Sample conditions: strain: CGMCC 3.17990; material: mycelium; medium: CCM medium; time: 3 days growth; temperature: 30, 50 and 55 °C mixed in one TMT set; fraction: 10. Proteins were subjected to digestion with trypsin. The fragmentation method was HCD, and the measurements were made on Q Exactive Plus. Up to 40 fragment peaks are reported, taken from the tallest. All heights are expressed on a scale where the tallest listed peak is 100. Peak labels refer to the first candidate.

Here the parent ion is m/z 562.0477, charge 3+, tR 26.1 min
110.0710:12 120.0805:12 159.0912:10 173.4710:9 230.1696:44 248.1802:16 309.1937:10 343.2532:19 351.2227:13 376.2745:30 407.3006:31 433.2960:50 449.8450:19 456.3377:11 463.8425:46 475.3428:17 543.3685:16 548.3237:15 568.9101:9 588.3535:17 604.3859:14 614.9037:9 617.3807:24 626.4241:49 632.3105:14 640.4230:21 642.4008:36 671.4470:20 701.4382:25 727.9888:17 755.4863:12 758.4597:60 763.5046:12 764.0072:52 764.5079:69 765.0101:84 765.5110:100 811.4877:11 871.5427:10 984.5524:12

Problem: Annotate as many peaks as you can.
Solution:
758.4597,y5
433.2960,y2
626.4241,b7^2+
463.8425,b4^2+
230.1696,cleaved tag
407.3006,b3^2+
376.2745,y1
671.4470,y8^2+
343.2532,b1
548.3237,y3
456.3377,b2
871.5427,y6
614.9037,y7^2+
568.9101,b6^2+

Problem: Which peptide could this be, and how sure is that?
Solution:
1. (+229.16)-ILK(+229.16)LPLDGK(+229.16) 99%
Likely co-fragmented peptide: (+229.16)-ILADINDPEVK(+229.16) (3+, m/z 562.33): y2 475.3428, y3 604.3859, b4 642.4008, y4 701.4382, b5 755.4863, b7 984.5524